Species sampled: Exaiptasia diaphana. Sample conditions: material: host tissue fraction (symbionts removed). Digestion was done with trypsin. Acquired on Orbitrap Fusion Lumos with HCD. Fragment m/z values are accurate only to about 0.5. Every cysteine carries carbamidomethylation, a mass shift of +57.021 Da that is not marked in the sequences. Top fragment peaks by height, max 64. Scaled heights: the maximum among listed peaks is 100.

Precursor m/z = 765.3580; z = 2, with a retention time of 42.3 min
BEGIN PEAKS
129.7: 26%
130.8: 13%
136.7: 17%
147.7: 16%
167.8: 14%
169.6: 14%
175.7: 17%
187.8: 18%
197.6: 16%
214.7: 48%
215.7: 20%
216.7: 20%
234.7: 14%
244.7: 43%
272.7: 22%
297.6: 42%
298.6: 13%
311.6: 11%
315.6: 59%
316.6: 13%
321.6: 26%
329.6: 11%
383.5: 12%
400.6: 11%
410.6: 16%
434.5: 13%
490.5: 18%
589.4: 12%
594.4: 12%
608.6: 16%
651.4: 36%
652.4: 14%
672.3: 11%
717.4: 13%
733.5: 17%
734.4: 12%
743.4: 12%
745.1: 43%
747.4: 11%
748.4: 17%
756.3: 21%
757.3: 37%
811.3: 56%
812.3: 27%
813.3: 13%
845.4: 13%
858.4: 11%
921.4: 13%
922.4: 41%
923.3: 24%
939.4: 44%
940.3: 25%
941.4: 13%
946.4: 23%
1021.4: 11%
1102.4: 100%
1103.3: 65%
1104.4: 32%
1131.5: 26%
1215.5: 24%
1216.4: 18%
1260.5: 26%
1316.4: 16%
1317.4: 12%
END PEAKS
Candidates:
#1 VNTLYQCGCLSSK (99%)
Modified residues: only the fixed ones | Formula: C63H104N18O22S2 | Calculated monoisotopic mass: 1528.7014 Da | Mass error: +0.0 ppm | Backbone bonds with an ion: 8 of 12 | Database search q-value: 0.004 | Source protein: Metalloendopeptidase (A0A913Y2P2) | Location: 277-289 | Taxon: Exaiptasia diaphana | Measured neutral mass: 1528.701 Da | Order not shown by the fragments: V1-N2, L10-K13
Fragment annotation:
434.5: y4
594.4: y5
608.6: y10 2+
651.4: y6
652.4: y6 isotope
756.3: p-H2O 2+
757.3: p-NH3 2+
811.3: y7
812.3: y7 isotope
921.4: y8-H2O
939.4: y8
940.3: y8 isotope
1102.4: y9
1103.3: y9 isotope
1215.5: y10
1216.4: y10 isotope
1316.4: y11
1317.4: y11 isotope